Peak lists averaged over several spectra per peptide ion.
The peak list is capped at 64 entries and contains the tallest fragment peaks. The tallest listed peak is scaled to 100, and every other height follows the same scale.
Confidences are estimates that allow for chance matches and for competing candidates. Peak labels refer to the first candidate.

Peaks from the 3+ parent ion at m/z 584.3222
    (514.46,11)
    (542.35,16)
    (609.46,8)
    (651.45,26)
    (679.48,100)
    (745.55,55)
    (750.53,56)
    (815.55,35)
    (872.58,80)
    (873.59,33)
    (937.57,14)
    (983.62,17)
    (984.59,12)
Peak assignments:
| m/z | ion |
|---|---|
| 815.55 | y8 |
| 872.58 | y9 +G |
| 679.48 | b6 |
| 750.53 | b7 +A |
| 542.35 | y5-NH3 |
| 983.62 | y10-H2O |
| 651.45 | a6 |
| 873.59 | y9 M+1 |
| 984.59 | y10-H2O M+1 |
Proposed peptide: HMVIVVAEGAGQDLIAK
Certainty: 90%
Mods: none; Chemical formula: C77H131N21O23S; Monoisotopic mass: 1749.9447 Da; Explained intensity: 81%; Backbone bonds with an ion: 4 of 16

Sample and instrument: The biological source of the sample is Zea mays. These are HCD spectra. Fragment masses are of low resolution, good to about 0.5 m/z.